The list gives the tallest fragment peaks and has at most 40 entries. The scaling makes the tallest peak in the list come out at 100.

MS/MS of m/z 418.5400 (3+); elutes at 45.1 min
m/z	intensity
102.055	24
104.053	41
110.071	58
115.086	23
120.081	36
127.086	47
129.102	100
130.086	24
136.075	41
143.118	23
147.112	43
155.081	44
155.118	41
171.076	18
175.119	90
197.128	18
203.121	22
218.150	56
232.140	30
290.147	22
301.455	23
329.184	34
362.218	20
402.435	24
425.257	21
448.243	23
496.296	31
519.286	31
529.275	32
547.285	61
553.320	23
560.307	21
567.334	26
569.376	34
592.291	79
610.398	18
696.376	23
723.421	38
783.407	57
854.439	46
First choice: GPGGMASEAHLAR (prob. 99%)
Modified residues: none | Chemical formula: C51H84N18O17S | Monoisotopic mass: 1252.5983 Da | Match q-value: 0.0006 | Neutral mass: 1252.598 Da
Peak annotations: 175.119 -> y1+; 110.071 -> imm H; 783.407 -> y7+; 127.086 -> a2+; 854.439 -> y8+; 155.081 -> b2+; 104.053 -> imm M; 496.296 -> y4+; 567.334 -> y5+; 102.055 -> imm E; 696.376 -> y6+

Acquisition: Sample source (organism): Sus scrofa domesticus. The protease here was trypsin. Instrument = Q Exactive HF; fragmentation = HCD.